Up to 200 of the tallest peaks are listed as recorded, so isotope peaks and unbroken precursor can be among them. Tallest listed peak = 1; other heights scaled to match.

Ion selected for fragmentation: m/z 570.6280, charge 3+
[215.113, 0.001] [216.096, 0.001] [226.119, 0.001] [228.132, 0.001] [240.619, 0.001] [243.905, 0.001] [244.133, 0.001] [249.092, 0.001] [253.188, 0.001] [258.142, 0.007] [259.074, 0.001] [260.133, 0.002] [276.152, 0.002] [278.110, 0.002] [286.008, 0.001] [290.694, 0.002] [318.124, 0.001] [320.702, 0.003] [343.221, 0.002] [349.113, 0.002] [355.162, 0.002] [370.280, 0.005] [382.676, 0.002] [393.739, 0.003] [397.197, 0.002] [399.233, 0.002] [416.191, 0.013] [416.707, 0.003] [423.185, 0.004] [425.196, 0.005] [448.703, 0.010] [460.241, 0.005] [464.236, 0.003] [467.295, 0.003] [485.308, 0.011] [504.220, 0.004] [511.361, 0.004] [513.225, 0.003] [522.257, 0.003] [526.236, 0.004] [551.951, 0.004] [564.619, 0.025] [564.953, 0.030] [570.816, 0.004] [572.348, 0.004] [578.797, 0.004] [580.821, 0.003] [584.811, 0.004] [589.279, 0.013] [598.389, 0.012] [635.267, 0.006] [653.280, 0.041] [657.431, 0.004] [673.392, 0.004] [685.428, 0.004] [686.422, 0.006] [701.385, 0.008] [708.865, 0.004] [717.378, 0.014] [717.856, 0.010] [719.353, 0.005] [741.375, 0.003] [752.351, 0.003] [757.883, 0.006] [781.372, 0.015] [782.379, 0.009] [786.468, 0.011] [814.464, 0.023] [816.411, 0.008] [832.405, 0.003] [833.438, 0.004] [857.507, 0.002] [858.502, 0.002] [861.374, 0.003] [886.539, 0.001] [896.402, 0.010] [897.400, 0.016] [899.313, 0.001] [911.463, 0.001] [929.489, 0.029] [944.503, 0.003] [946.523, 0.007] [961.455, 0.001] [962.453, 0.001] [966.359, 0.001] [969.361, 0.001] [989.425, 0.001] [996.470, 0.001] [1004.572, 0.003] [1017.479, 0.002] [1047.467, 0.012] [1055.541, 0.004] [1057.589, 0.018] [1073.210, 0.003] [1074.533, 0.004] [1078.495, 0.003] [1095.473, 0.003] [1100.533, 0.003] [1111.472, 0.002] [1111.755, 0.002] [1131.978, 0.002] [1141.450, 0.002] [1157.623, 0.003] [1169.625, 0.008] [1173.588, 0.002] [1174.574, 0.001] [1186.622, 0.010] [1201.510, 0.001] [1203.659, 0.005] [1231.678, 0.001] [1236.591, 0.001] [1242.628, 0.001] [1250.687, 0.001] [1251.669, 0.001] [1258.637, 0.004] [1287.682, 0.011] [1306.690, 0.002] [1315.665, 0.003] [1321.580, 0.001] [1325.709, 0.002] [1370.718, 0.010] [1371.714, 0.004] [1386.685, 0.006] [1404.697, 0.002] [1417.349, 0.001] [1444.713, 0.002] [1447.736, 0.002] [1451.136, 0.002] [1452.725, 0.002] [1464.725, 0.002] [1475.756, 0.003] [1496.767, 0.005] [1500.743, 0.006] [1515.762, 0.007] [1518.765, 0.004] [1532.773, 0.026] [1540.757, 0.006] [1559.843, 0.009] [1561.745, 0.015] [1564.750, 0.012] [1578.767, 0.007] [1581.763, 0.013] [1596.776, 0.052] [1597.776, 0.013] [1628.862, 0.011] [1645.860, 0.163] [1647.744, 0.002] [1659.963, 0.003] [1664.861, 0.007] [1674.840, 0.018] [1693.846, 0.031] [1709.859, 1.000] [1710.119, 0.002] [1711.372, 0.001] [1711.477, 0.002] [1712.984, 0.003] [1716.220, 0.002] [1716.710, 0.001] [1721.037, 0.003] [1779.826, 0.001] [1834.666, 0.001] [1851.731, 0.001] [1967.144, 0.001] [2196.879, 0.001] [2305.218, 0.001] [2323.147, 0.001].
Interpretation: LGGK(me3)LSSEDKETM(ox)EK, 35%
Measured neutral mass: 1708.862 Da
Peak identities: y2 = 276.15 | y3 = 423.19 | y5 = 653.28 | y6 = 781.37 | y7 = 896.40 | y7++ = 448.70 | y8++ = 513.23 | y14 = 1596.78 | b3 = 228.13 | b5 = 511.36 | b6 = 598.39 | b7 = 685.43 | b7++ = 343.22 | b8 = 814.46 | b9 = 929.49 | b10 = 1057.59 | b11 = 1186.62 | b12 = 1287.68 | b13++ = 717.86 | y2-H2O = 258.14 | y4-CH4SO = 460.24 | y5-CH4SO = 589.28 | y5-H2O = 635.27 | y6-CH4SO = 717.38 | y6-NH3++ = 382.68 | y7-CH4SO = 832.41 | y7-CH4SO++ = 416.71 | y8-H2O++ = 504.22 | y12-H2O = 1464.73 | y13-CH4SO = 1475.76 | y14-CH4SO = 1532.77 | y14-H2O = 1578.77 | b6-H2O++ = 290.69 | b11-H2O++ = 584.81 | b13-CH4SO = 1370.72 | b13-H2O++ = 708.87 | a7 = 657.43 | a8 = 786.47 | p-H2O+++ = 564.62 | p-NH3+++ = 564.95 | p = 1709.86 | y6 M+1 = 782.38 | b13-CH4SO M+1 = 1371.71 | y14 M+1 = 1597.78

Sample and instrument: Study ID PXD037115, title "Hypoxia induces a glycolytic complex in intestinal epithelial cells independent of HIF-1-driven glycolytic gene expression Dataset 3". Sample from Homo sapiens. Caco-2 lysates (1 mg protein) co-immunoprecipitated with Protein A agarose, on-bead digestion, C18 stagetip desalting; Evosep One, 8 cm C18 column, 33 samples/day gradient; Bruker timsTOF Pro, positive mode, PASEF. The sample: strain: Caco-2; material: cells. Digestion: trypsin. Fragment peaks have been charge-reduced to 1+ wherever their charge could be determined.